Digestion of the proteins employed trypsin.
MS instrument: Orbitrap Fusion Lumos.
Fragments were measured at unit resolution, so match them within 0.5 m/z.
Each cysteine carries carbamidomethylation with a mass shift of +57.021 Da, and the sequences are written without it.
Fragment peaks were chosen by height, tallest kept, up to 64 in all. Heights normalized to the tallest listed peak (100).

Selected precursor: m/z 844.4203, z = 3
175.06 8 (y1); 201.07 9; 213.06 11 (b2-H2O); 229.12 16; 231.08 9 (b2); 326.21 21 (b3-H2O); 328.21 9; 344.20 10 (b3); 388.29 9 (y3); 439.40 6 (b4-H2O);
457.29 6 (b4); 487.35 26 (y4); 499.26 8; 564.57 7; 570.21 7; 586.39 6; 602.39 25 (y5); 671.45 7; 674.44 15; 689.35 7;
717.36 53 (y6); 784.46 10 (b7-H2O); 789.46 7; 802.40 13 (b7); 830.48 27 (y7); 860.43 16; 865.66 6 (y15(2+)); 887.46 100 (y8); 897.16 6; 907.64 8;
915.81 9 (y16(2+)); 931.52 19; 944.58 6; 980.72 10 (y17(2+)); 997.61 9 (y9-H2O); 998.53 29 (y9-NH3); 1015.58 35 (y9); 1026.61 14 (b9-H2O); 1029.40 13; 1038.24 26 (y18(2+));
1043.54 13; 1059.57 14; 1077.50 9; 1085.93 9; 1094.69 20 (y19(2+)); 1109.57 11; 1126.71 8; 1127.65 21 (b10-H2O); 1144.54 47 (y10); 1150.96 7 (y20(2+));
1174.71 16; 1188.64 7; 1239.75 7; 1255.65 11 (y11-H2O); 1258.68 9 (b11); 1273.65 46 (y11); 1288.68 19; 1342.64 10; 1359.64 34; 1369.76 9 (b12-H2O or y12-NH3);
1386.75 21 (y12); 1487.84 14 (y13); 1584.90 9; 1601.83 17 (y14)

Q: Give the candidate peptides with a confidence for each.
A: ETIIDETKNTLEEQGLDDVNVR
P(correct): 99%

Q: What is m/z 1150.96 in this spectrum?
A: The ion at m/z 1150.96 is y20(2+), corresponding to the last 20 residues (IIDETKNTLEEQGLDDVNVR), charge 2+.

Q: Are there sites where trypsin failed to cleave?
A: 1, namely after K8.